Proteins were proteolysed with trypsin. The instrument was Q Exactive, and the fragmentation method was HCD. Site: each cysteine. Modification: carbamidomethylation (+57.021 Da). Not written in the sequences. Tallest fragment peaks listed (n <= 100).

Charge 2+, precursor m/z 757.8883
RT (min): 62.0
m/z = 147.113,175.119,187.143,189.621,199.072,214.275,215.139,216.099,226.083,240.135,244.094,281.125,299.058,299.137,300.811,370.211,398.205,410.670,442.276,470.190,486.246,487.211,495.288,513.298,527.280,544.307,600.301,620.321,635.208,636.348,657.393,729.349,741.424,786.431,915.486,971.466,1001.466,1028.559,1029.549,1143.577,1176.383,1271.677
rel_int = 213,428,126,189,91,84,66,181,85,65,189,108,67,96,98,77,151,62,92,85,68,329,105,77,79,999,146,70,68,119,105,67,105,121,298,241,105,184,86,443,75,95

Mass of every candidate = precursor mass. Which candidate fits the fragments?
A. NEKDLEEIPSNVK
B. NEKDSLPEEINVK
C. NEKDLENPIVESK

Answer: A

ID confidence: 99%
Annotation: 544.307 y5 | 1143.577 y10 | 487.211 b4 | 915.486 y8 | 971.466 b8 | 147.113 y1 | 244.094 b2 | 1028.559 y9 | 216.099 a2 | 398.205 int. PSNV | 600.301 b5 | 786.431 y7 | 636.348 y11++ | 281.125 int. PSN-H2O | 657.393 y6 | 299.137 int. PSN | 1271.677 y11 | 226.083 b2-H2O | 470.190 b4-NH3 | 527.280 y5-NH3 | 486.246 b8++ | 729.349 b6